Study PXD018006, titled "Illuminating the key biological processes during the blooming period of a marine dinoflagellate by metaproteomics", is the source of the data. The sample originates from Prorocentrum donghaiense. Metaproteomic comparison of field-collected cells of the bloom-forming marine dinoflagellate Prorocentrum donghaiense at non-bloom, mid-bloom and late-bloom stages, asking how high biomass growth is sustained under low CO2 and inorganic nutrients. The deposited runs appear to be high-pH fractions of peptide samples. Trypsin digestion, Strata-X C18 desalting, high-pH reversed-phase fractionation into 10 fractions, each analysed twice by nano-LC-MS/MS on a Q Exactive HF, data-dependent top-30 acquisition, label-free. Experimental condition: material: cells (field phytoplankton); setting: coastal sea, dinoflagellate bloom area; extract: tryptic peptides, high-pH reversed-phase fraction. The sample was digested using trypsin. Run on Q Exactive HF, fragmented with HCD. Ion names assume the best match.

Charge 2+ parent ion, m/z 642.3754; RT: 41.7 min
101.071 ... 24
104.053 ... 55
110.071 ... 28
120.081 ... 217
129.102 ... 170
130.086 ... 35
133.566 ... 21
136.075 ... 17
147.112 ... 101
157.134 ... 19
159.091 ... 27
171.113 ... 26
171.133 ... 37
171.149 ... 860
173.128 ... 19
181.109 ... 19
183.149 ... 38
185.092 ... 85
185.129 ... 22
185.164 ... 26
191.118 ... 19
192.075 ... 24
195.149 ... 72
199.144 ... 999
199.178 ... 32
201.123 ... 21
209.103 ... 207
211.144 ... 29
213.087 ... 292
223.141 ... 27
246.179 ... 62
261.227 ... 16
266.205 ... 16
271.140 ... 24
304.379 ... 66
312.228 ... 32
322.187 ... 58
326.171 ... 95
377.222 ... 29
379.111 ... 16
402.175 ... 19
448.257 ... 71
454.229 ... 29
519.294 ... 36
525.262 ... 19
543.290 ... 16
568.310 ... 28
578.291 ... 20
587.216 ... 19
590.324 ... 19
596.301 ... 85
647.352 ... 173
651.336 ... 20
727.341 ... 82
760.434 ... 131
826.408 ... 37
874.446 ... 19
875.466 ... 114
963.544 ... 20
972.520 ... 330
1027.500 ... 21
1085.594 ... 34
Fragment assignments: y1 = 147.11; y2 = 246.18; y3 = 377.22; y4 = 448.26; y5 = 519.29; y6 = 590.32; y7 = 647.35; y8 = 760.43; y9 = 875.47; y10 = 972.52; y11 = 1085.59; b2 = 199.14; b3 = 312.23; y1-H2O = 129.10; y1-NH3 = 130.09; a2 = 171.15; int(LG) = 171.11; int(LP-CO) = 183.15; int(PD-CO) = 185.09; int(LP) = 211.14; int(PD) = 213.09; int(GAAA) = 271.14; int(LPD) = 326.17; int(PDLGA) = 454.23; int(PDLGAA) = 525.26; immonium M = 104.05
First choice: VVLPDLGAAAMVK, confident, 99%
Mods: none; Elemental formula: C58H102N14O16S; Precursor mass error: +3.4 ppm; Cleavages seen: 11 of 12; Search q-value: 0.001; Neutral mass: 1282.736 Da; Order taken from the database: none